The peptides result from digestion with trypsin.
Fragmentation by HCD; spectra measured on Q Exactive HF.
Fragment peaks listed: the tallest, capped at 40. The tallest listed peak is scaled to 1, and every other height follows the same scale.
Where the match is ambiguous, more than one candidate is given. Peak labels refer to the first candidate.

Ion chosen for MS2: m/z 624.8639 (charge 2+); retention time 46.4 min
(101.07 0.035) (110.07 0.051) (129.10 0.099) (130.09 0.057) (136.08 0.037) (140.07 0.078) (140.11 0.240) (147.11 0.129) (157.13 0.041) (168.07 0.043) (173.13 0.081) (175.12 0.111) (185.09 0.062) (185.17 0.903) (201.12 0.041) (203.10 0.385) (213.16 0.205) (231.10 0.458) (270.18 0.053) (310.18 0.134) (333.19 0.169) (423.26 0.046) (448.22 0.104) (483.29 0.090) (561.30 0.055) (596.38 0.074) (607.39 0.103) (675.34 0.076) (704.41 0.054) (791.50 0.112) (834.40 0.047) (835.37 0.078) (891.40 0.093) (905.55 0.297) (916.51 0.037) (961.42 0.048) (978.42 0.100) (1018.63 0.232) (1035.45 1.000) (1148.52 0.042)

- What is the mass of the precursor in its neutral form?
  1247.713 Da [(m/z − 1.00728) × 2].

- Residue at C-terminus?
  Residue: lysine (K).

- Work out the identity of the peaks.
  129.10 [y(1)-H2O]; 130.09 [y(1)-NH3]; 136.08 [imm. Y]; 147.11 [y(1)]; 203.10 [a(2)]; 231.10 [b(2)]; 310.18 [y(2)]; 423.26 [y(3)]; 483.29 [int NK(prop)K(prop)]; 596.38 [int INK(prop)K(prop)]; 607.39 [y(4)]; 791.50 [y(5)]; 905.55 [y(6)]; 1018.63 [y(7)]

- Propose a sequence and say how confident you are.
    TEINK(prop)K(prop)IYK [high, 90%]

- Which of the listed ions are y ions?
  y1, y2, y3, y4, y5, y6 and y7.

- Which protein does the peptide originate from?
  Large ribosomal subunit protein uL3 (RPL3, P39023), residues 278 to 286.

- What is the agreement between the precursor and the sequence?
  The error is +0.6 ppm, given a calculated m/z of 624.8635.

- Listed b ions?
  b2.